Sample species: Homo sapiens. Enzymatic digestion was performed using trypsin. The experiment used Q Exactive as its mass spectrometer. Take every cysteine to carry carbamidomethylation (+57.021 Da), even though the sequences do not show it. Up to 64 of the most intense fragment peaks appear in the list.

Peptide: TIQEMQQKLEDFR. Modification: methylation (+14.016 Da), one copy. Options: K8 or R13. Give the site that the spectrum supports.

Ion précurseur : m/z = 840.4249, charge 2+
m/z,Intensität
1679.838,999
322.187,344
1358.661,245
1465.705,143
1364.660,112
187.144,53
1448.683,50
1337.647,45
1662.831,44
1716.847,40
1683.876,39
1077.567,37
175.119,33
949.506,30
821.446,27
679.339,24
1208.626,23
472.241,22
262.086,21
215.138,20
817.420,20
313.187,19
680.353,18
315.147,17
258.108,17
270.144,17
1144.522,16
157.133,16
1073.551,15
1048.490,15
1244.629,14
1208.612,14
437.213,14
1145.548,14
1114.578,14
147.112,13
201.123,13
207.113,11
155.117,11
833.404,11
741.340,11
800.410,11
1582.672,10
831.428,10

The peptide is TIQEMQQK(+14.02)LEDFR; the site is K8. Ion evidence (y1 at 175.119, y2 at 322.187 and b11 at 1358.661) fits K8, not R13.

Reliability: 0.90
Assignments: 175.119 = y1; 322.187 = y2; 437.213 = y3; 679.339 = y5; 821.446 = y6; 949.506 = y7; 1077.567 = y8; 1208.612 = y9; 1337.647 = y10; 1465.705 = y11; 215.138 = b2; 472.241 = b4; 1358.661 = b11; 1448.683 = y11-NH3; 187.144 = a2; 1679.838 = precursor; 258.108 = internal-QE